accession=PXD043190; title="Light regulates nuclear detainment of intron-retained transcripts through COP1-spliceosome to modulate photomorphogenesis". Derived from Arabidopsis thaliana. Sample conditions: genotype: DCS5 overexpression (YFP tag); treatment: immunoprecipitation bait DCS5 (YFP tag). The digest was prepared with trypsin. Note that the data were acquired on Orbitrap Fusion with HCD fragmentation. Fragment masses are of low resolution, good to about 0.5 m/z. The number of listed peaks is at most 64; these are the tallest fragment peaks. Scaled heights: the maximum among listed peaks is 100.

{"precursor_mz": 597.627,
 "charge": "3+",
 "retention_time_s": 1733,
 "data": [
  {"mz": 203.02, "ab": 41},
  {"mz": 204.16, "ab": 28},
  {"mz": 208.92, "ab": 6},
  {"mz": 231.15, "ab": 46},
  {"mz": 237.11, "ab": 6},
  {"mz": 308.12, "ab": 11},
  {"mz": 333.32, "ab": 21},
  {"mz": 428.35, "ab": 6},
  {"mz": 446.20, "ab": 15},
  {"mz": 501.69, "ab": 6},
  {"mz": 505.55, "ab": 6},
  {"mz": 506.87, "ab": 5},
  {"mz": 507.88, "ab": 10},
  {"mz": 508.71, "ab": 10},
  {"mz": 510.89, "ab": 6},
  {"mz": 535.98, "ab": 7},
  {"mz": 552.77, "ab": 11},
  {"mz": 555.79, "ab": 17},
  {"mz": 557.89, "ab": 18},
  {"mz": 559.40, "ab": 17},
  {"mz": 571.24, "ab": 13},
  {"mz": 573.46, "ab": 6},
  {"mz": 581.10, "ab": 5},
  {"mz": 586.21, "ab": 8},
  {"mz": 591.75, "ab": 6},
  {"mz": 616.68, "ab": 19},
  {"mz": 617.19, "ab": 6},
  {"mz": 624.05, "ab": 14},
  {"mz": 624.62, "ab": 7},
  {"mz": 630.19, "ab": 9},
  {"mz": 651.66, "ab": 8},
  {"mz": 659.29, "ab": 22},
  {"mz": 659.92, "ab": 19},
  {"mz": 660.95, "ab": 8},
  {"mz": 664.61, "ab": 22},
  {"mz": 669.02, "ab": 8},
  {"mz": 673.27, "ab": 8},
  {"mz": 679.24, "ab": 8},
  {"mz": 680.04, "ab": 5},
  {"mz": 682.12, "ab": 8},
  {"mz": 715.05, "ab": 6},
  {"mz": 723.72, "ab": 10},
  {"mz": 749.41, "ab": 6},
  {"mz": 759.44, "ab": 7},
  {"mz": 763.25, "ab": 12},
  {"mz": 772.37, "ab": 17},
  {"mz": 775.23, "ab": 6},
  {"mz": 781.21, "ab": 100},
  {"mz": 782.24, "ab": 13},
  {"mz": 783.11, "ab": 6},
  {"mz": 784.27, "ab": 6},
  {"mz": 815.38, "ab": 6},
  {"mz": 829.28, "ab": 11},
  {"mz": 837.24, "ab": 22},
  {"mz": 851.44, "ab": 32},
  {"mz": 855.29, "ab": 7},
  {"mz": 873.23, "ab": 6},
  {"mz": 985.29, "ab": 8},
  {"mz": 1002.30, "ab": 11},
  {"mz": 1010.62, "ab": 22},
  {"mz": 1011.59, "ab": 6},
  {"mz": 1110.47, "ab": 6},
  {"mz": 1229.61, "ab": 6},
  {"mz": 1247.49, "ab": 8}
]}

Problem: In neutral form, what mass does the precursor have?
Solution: The calculation (m/z − 1.00728) × 3 returns 1789.859 Da.

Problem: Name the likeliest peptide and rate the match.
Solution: {"TENEAHVHNEALLEGK": 0.99}

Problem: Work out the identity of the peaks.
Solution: 781.21 [y14²⁺]; 231.15 [b2]; 203.02 [a2]; 204.16 [y2]; 1010.62 [y9]; 659.29 [y12²⁺]; 333.32 [y3]; 616.68 [b11²⁺]; 559.40 [y5]; 555.79 [y10²⁺]; 446.20 [a4 or y4]; 624.05 [y11²⁺]; 723.72 [y13²⁺]; 507.88 [b9-H2O²⁺]; 673.27 [b12²⁺]; 759.44 [y7]; 591.75 [prec-H2O³⁺]; 1011.59 [y9 isotope]; 715.05 [y13-H2O²⁺]